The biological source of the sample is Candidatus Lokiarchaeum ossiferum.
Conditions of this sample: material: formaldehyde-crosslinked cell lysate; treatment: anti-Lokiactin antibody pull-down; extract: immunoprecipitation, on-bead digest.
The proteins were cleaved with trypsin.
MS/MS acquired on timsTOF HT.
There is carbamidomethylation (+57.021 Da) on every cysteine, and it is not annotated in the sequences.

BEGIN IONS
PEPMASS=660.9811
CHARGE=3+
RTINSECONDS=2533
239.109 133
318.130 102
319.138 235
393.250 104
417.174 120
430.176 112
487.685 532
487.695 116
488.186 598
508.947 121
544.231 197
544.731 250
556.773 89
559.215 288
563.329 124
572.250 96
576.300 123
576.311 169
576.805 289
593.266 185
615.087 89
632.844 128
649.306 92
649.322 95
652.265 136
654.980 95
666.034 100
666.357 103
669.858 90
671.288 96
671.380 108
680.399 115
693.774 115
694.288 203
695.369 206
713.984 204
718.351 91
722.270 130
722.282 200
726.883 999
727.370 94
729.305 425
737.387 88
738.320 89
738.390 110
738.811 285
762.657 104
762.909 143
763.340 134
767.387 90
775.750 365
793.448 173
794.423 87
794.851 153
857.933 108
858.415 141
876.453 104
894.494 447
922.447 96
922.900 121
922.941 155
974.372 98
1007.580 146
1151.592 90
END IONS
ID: HEYEYHDITDTAIFVK, probability 99%
Modified residues: none; Calculated monoisotopic mass: 1979.9265 Da; Precursor mass error: -2.5 ppm; Share of listed intensity explained: 44%; Bond coverage: 11 of 15; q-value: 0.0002; Protein match: Isoleucine--tRNA ligase (NEF87_004628, A0ABY6HXU0); Taxon: Candidatus Lokiarchaeum; Neutral mass: 1979.921 Da; Order not fixed by the main ion series: H6-D7, T11-A12, F14-K16
Fragment assignments:
internal-TDT: 318.130
y3: 393.250
b3: 430.176
b7++: 487.685
b7++ M+1: 488.186
b8++: 544.231
b8++ M+1: 544.731
b4: 559.215
b10++: 652.265
precursor-H2O+++: 654.980
b11-H2O++: 693.774
a5: 694.288
b5: 722.282
b12-H2O++: 729.305
b12++: 738.320
y13-H2O++: 767.387
y7: 793.448
b13++: 794.851
y14++: 857.933
y8: 894.494
y15++: 922.447
y15++ M+1: 922.941
b7: 974.372
y9: 1007.580